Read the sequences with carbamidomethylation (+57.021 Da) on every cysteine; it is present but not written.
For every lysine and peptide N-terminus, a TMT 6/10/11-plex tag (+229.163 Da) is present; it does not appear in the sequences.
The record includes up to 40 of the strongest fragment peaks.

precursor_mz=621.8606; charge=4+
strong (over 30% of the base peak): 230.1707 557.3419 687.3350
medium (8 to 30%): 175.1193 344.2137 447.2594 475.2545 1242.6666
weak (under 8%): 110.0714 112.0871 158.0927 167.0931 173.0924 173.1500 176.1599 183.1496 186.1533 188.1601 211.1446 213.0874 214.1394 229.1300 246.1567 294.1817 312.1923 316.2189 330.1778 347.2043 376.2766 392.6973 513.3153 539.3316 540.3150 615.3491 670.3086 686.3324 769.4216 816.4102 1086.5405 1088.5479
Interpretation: LLEEEKKQMEHVQR, probability 60%; or something unlisted, probability 40%
Precursor neutral mass: 2483.413 Da
Identified fragments: 110.07 is imm H | 112.09 is imm R-NH3 | 158.09 is y1-NH3 | 175.12 is y1 | 230.17 is cleaved tag

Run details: Source organism: Homo sapiens. Sample conditions: strain: iPSC line with NKX2-1 GFP and SFTPC tdTomato reporters; material: iPSC-derived alveolar epithelial type 2 cells; genotype: doxycycline-inducible KRAS G12D in AAVS1; extract: whole proteome; tmt mix: doxycycline vs vehicle. Protease for the digest: trypsin. Mass spectrometer used: Q Exactive HF-X. Multiply charged fragments may be listed at their singly charged m/z, since the data were charge-deconvoluted.